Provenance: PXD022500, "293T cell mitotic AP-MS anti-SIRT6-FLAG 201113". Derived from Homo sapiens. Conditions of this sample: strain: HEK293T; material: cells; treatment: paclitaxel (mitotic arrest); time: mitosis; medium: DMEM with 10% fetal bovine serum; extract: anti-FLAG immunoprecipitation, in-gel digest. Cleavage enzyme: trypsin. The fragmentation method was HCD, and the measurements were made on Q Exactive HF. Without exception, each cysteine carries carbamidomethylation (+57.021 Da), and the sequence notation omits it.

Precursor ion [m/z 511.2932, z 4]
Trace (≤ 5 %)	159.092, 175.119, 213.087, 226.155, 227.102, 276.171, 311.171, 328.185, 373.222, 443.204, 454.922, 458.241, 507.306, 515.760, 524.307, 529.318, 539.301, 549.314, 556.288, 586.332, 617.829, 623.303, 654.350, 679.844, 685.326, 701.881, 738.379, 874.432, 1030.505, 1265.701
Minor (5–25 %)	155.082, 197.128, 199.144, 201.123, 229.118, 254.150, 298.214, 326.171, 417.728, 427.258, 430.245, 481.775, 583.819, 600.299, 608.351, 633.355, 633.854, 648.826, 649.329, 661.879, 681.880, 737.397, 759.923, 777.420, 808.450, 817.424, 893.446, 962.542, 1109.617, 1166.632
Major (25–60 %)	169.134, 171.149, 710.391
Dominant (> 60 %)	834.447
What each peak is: none
Likeliest peptide: unassigned